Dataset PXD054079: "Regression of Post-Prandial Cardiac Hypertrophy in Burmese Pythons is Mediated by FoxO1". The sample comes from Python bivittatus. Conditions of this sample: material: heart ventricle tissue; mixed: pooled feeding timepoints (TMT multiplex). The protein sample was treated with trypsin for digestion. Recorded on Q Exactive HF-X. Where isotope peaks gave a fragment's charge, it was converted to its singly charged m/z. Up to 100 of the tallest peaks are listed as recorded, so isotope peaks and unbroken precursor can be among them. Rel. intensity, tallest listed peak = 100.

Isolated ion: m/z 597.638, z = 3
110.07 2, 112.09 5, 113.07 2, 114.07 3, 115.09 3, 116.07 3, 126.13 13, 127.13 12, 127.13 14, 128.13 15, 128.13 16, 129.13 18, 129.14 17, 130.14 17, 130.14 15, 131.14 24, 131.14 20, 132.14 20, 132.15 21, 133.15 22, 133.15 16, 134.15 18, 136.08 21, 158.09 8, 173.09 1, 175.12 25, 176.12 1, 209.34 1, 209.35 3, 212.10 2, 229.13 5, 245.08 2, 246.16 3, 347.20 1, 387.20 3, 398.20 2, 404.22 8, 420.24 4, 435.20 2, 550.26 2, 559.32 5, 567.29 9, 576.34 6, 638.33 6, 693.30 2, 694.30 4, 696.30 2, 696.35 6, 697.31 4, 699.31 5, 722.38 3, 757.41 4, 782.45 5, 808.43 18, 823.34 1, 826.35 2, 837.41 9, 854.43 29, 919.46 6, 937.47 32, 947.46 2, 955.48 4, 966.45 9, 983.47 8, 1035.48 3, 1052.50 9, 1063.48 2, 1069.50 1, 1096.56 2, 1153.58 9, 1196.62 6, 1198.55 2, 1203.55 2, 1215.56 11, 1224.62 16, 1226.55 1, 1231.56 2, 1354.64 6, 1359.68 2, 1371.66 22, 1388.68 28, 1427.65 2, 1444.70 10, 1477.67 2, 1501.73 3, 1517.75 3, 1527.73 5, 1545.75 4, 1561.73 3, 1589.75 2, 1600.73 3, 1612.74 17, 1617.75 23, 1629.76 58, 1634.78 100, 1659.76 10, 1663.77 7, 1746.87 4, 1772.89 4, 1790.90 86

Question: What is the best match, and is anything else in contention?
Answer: (tmtpro)-DRYDELGAYGTAR [high, 99%]

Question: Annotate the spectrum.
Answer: 175.12 y1, 246.16 y2, 347.20 y3, 404.22 y4, 567.29 y5, 638.33 y6, 808.43 y8, 937.47 y9, 1052.50 y10, 1215.56 y11, 1371.66 y12, 420.24 b1, 576.34 b2, 854.43 b4, 983.47 b5, 1096.56 b6, 1153.58 b7, 1224.62 b8, 1444.70 b10, 1545.75 b11, 158.09 y1-NH3, 229.13 y2-NH3, 387.20 y4-NH3, 550.26 y5-NH3, 919.46 y9-H2O, 1035.48 y10-NH3, 1198.55 y11-NH3, 1354.64 y12-NH3, 559.32 b2-NH3, 722.38 b3-NH3, 837.41 b4-NH3, 966.45 b5-NH3, 1527.73 b11-H2O, 955.48 a5, 1196.62 a8, 1517.75 a11, 1790.90 p, 173.09 internal TA, 245.08 internal DE, 435.20 internal RYD, 112.09 imm R-NH3, 136.08 imm Y, 126.13 tag reporter, 127.13 tag reporter, 127.13 tag reporter, 128.13 tag reporter, 128.13 tag reporter, 129.13 tag reporter, 129.14 tag reporter, 130.14 tag reporter, 130.14 tag reporter, 131.14 tag reporter, 131.14 tag reporter, 132.14 tag reporter, 132.15 tag reporter, 133.15 tag reporter, 133.15 tag reporter, 134.15 tag reporter, 176.12 y1 isotope